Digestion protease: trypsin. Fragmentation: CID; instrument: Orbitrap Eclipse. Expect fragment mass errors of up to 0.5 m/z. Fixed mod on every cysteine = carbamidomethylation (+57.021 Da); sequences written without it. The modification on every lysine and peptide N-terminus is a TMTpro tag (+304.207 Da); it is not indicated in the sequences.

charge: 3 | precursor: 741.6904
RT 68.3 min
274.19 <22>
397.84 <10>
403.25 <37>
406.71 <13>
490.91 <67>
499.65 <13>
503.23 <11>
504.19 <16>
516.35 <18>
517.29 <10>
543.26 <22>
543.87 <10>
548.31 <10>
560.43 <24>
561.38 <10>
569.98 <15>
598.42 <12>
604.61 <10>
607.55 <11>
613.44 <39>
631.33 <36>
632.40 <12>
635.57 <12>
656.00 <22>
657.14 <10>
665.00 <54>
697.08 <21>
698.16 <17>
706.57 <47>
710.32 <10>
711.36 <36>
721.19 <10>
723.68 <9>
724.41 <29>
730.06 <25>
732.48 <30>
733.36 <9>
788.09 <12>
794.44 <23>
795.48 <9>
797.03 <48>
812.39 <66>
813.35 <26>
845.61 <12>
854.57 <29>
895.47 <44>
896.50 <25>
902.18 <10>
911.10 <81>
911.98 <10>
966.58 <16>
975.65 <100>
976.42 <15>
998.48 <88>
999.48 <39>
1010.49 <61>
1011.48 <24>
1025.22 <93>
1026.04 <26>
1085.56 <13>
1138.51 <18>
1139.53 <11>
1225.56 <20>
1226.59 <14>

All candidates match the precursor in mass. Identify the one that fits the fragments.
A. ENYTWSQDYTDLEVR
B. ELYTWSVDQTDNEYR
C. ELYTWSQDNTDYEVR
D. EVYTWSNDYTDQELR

A - ENYTWSQDYTDLEVR. Series b and y, matched ions: 17 for A, 8 for B, 11 for C and 3 for D.

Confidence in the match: 99%
Explained peaks:
mz,ion
274.19,y2
403.25,y3
516.35,y4
631.33,y5
732.48,y6
1010.49,y8
1138.51,y9
569.98,y9(2+)
1225.56,y10
613.44,y10(2+)
706.57,y11(2+)
548.31,b2
711.36,b3
812.39,b4
998.48,b5
1085.56,b6
607.55,b7(2+)
665.00,b8(2+)
797.03,b10(2+)
854.57,b11(2+)
911.10,b12(2+)
975.65,b13(2+)
1025.22,b14(2+)
794.44,b4-18
598.42,b7-18(2+)
656.00,b8-18(2+)
788.09,b10-18(2+)
845.61,b11-18(2+)
966.58,b13-18(2+)
895.47,y7 or y14(2+)
632.40,y5 iso1
733.36,y6 iso1
795.48,b4-18 iso1
813.35,b4 iso1
999.48,b5 iso1
1011.48,y8 iso1
1139.53,y9 iso1
1226.59,y10 iso1